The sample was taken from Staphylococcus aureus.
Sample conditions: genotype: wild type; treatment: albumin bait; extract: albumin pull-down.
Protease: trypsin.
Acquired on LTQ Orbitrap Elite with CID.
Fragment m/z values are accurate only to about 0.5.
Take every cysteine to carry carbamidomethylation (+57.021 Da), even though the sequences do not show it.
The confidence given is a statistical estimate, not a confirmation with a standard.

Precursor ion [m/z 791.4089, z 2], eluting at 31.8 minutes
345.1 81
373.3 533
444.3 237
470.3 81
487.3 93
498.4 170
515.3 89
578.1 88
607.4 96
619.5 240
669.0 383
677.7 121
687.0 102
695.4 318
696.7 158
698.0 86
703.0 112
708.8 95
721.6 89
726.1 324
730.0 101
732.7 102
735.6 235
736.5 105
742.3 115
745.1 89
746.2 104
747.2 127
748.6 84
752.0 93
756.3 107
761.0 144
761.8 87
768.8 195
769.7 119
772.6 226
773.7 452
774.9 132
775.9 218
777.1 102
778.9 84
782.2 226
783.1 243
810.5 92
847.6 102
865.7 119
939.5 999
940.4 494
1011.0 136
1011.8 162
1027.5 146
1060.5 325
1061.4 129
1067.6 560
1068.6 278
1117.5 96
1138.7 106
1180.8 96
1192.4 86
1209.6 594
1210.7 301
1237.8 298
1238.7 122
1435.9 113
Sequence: MNVGIKGFGAYAPEK (99%)
Mass error: +0.7 ppm | Bonds covered: 11 of 14 | Neutral mass: 1580.803 Da
Assignments:
345.1 81 b3
373.3 533 y3
444.3 237 y4
470.3 81 y9++
487.3 93 a5
498.4 170 none
515.3 89 b5
578.1 88 none
607.4 96 y5
619.5 240 y12++
669.0 383 y13++
677.7 121 none
687.0 102 none
695.4 318 none
696.7 158 none
698.0 86 none
703.0 112 none
708.8 95 none
721.6 89 none
726.1 324 y14++
730.0 101 none
732.7 102 none
735.6 235 none
736.5 105 none
742.3 115 none
745.1 89 none
746.2 104 none
747.2 127 none
748.6 84 none
752.0 93 none
756.3 107 none
761.0 144 none
761.8 87 none
768.8 195 none
769.7 119 none
772.6 226 none
773.7 452 none
774.9 132 none
775.9 218 none
777.1 102 none
778.9 84 none
782.2 226 none
783.1 243 none
810.5 92 none
847.6 102 b8
865.7 119 none
939.5 999 y9
940.4 494 y9 isotope
1011.0 136 none
1011.8 162 none
1027.5 146 none
1060.5 325 none
1061.4 129 none
1067.6 560 y10
1068.6 278 y10 isotope
1117.5 96 none
1138.7 106 b11
1180.8 96 y11
1192.4 86 none
1209.6 594 b12
1210.7 301 b12 isotope
1237.8 298 y12
1238.7 122 y12 isotope
1435.9 113 b14